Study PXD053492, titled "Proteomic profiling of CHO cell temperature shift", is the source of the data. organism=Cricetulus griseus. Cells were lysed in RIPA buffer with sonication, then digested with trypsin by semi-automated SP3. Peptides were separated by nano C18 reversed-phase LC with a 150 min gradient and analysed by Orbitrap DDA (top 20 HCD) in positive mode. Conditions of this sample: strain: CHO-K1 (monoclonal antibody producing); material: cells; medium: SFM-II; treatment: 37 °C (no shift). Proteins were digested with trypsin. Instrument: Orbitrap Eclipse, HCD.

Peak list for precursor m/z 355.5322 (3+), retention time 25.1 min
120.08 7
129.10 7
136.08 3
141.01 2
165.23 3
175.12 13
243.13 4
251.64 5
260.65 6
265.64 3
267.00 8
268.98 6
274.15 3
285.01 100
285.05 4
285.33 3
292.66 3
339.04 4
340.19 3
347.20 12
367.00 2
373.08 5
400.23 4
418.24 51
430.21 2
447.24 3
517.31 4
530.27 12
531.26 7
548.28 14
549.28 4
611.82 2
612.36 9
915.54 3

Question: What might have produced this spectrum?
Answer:
- KGFNTVATAR: 0.99

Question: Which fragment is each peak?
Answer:
mz,ion
120.08,imm(F)
175.12,y1
265.64,b5-H2O++
347.20,y3
400.23,y4-H2O
418.24,y4
430.21,b4-NH3
447.24,b4
517.31,y5
530.27,b5-H2O
531.26,b5-NH3
548.28,b5

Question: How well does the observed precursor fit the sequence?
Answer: We calculate m/z 355.5331, so the error is -2.5 ppm.

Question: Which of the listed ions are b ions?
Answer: b4 and b5.

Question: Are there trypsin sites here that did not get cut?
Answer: 1: after K1.

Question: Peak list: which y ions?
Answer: y1, y3, y4 and y5.